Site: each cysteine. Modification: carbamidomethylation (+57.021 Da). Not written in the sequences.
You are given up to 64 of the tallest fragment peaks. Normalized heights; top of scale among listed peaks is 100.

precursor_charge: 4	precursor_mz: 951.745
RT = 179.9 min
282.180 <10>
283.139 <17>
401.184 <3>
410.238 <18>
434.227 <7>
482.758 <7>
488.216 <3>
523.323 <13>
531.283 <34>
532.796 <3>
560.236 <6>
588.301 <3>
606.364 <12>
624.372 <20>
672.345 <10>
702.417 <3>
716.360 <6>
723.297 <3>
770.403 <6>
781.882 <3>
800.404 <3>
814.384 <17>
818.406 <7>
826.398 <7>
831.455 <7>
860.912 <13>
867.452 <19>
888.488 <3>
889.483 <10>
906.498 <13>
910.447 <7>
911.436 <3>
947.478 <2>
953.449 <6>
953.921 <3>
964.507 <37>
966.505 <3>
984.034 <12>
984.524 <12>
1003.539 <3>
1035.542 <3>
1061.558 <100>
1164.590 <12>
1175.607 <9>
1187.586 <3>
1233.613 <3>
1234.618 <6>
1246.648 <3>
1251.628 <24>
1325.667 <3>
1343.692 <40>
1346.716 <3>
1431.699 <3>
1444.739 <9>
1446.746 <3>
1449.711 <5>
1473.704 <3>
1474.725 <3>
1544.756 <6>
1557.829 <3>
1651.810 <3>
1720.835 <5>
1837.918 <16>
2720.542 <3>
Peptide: KPSLLYEGFESPTMASVPALQLTPANPPPPEVSNPK
Probability: 99%
Monoisotopic mass: 3802.9492 Da
Share of listed intensity explained: 80%
Organism: Homo sapiens
Order not shown by the fragments: K1-Y6, P12-T13, M14-A15, S16-V17, P18-Q21, P30-K36
Ion assignments:
282.180 <10> [int(PAL)]
283.139 <17> [int(PAN)]
401.184 <3> [int(PTMA)]
410.238 <18> [int(PALQ)]
434.227 <7> [y8++]
482.758 <7> [y9++]
488.216 <3> [int(PTMAS)]
523.323 <13> [int(PALQL)]
531.283 <34> [y10++]
532.796 <3> [?]
560.236 <6> [?]
588.301 <3> [y11++]
606.364 <12> [?]
624.372 <20> [int(PALQLT)]
672.345 <10> [y13++]
702.417 <3> [b6]
716.360 <6> [b13-H2O++]
723.297 <3> [?]
770.403 <6> [y7]
781.882 <3> [b14-H2O++]
800.404 <3> [?]
814.384 <17> [?]
818.406 <7> [?]
826.398 <7> [b15++]
831.455 <7> [b7]
860.912 <13> [b16-H2O++]
867.452 <19> [y8]
888.488 <3> [b8]
889.483 <10> [?]
906.498 <13> [?]
910.447 <7> [b17-H2O++]
911.436 <3> [?]
947.478 <2> [precursor-NH3++++]
953.449 <6> [?]
953.921 <3> [?]
964.507 <37> [y9]
966.505 <3> [?]
984.034 <12> [y19++]
984.524 <12> [?]
1003.539 <3> [?]
1035.542 <3> [b9]
1061.558 <100> [y10]
1164.590 <12> [b10]
1175.607 <9> [y11]
1187.586 <3> [?]
1233.613 <3> [b11-H2O]
1234.618 <6> [b11-NH3]
1246.648 <3> [y12]
1251.628 <24> [b11]
1325.667 <3> [y13-H2O]
1343.692 <40> [y13]
1346.716 <3> [?]
1431.699 <3> [b13-H2O]
1444.739 <9> [y14]
1446.746 <3> [?]
1449.711 <5> [b13]
1473.704 <3> [?]
1474.725 <3> [?]
1544.756 <6> [?]
1557.829 <3> [y15]
1651.810 <3> [b15]
1720.835 <5> [b16-H2O]
1837.918 <16> [b17]
2720.542 <3> [?]

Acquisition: Species: Homo sapiens. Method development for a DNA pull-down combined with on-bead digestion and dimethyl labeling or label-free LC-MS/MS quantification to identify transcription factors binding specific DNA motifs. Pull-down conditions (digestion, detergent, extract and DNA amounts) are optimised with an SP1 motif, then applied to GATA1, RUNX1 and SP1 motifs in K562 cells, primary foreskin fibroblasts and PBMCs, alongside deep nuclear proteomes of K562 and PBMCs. Sample conditions: strain: K562; treatment: none (nuclear proteome); extract: nuclear extract, FASP digest; method: label-free, SAX fractionation; fraction: SAX pH 4. Enzyme: trypsin. Fragmented using HCD.